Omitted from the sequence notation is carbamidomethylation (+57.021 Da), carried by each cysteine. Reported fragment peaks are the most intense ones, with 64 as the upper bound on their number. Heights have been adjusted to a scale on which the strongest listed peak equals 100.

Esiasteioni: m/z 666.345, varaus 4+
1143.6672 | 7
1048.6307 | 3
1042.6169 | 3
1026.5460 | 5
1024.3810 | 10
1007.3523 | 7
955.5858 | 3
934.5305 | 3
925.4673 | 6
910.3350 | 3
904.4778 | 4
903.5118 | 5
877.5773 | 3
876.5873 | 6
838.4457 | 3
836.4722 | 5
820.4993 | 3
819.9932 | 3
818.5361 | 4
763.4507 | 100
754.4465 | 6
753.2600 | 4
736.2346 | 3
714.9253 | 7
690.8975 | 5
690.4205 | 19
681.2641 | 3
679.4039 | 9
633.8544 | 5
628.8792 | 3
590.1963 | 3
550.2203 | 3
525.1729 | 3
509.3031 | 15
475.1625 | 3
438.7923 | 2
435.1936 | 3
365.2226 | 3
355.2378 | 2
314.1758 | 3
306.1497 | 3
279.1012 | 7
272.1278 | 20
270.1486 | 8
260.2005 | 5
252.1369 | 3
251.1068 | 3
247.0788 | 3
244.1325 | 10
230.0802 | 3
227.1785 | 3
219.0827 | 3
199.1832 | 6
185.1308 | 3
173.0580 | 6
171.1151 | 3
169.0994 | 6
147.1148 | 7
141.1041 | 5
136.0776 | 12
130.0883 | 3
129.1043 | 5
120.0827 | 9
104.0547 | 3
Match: N[+0.9840]GVYDMDNNIPATITSHKPGYLIK (98%)
Modified residues: deamidation on N1; Elemental formula: C118H184N30O38S; Protein's organism: Carnobacterium maltaromaticum; Measured neutral mass: 2661.351 Da; Order taken from the database: N1-G2, D7-N8, H17-L22
Assigned peaks: 104.0547 immonium M, 129.1043 y1-H2O, 130.0883 y1-NH3, 136.0776 immonium Y, 141.1041 internal PA-CO, 147.1148 y1, 169.0994 internal PA, 173.0580 b2, 199.1832 internal LI-CO, 219.0827 internal DM-CO, 227.1785 internal LI, 230.0802 internal DN, 244.1325 a3, 247.0788 internal DM, 251.1068 internal YD-CO, 252.1369 internal PAT-H2O, 260.2005 y2, 270.1486 internal PAT, 272.1278 b3, 279.1012 internal YD, 435.1936 b4, 509.3031 y14³⁺, 525.1729 internal YDMD, 550.2203 b5, 628.8792 y11²⁺, 679.4039 y12²⁺, 681.2641 b6, 714.9253 y13²⁺, 754.4465 y14-H2O²⁺, 763.4507 y14²⁺, 819.9932 y15²⁺, 820.4993 y15²⁺ iso1, 910.3350 b8, 955.5858 y8, 1007.3523 b9-NH3, 1024.3810 b9, 1042.6169 y9, 1143.6672 y10

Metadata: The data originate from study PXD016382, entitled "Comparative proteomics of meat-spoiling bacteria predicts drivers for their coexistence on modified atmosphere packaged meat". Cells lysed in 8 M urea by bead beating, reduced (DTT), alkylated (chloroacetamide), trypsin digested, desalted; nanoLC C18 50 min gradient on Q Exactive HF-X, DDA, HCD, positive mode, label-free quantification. The sample: material: bacterial cells; medium: meat simulation medium; time: exponential growth phase. enzyme=trypsin. Instrument: Q Exactive HF-X, HCD.